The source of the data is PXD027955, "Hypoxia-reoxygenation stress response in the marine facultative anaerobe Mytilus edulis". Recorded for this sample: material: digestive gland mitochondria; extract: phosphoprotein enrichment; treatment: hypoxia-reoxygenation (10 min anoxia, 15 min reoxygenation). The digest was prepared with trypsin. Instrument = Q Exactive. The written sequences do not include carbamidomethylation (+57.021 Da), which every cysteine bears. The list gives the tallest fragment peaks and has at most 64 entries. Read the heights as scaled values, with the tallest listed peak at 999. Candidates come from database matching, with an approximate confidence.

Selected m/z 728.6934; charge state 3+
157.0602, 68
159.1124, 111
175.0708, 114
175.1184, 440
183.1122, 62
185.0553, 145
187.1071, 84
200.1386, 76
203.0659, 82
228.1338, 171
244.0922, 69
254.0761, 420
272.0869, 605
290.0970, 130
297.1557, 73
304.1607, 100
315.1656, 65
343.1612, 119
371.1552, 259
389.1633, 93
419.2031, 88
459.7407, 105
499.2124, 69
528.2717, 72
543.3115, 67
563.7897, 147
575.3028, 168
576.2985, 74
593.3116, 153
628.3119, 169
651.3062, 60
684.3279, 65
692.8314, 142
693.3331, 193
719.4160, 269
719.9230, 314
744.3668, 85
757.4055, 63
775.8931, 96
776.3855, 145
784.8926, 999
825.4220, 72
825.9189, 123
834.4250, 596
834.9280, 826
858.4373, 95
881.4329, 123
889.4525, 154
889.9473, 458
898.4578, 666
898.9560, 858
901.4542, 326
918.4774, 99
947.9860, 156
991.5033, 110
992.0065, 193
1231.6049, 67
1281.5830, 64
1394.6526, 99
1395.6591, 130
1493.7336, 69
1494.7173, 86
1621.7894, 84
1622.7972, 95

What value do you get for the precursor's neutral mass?
Multiplying (m/z − 1.00728) by 3 gives a neutral mass of 2183.058 Da.

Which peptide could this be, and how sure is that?
DSSVQVLAEEAHPIDRFDR, probability 99%

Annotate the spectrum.
159.11 int(SV-CO), 175.07 a2+, 175.12 y1+, 185.06 b2-H2O+, 187.11 int(SV), 200.14 int(VQ-CO), 203.07 b2+, 228.13 int(VQ), 272.09 b3-H2O+, 290.10 b3+, 297.16 int(SVQ-H2O), 315.17 int(SVQ), 371.16 b4-H2O+, 389.16 b4+, 419.20 y3-H2O+, 459.74 y7++, 499.21 b5-H2O+, 528.27 y8++, 563.79 y9++, 575.30 y4-H2O+, 593.31 y4+, 628.31 y10++, 692.83 y11++, 693.33 y11++ iso1, 744.37 int(PIDRFD), 775.89 y13-H2O++, 776.39 y13-NH3++, 784.89 y13++, 825.42 y14-H2O++, 825.92 y14-NH3++, 834.43 y14++, 834.93 y14++ iso1, 889.45 y15-H2O++, 889.95 y15-NH3++, 898.46 y15++, 898.96 y15++ iso1, 901.45 y7-NH3+, 918.48 y7+, 991.50 y17++, 992.01 y17++ iso1